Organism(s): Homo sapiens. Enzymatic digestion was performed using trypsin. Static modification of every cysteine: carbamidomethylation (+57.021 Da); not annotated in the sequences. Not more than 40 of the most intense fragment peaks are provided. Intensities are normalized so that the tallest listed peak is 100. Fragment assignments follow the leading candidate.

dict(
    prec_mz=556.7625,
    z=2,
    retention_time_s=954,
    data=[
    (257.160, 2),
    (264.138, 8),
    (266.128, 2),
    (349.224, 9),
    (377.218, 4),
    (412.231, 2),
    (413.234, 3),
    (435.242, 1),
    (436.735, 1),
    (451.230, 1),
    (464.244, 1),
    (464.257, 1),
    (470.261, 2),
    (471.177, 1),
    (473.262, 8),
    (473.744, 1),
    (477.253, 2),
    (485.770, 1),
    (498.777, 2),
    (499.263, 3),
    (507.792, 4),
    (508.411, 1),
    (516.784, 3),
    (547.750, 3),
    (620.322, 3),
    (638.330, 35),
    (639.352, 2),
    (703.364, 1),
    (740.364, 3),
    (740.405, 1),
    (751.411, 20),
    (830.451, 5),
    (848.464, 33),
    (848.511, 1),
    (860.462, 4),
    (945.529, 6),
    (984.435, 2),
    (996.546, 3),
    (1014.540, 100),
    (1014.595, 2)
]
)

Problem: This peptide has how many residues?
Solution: It contains 9 residues.

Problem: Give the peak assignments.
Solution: y(3) +HQK (412.231); y(5) +PE (638.330); y(6) +L (751.411); y(7) +P (848.464); y(8)(2+) +P (473.262); y(2)-H2O (257.160); y(5)-H2O (620.322); y(7)-H2O (830.451); y(8)-H2O(2+) (464.257); b(3)-H3PO4 (264.138); b(4)-H3PO4 (377.218)

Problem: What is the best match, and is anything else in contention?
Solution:
  S[Phospho]PPLPEHQK [almost certain]

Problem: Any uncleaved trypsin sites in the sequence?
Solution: No missed cleavages.

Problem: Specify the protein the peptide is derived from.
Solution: Chromosome alignment-maintaining phosphoprotein 1 (CHAMP1, Q96JM3), residues 108 to 116.

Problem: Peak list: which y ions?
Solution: y3, y5, y6, y7 and y8.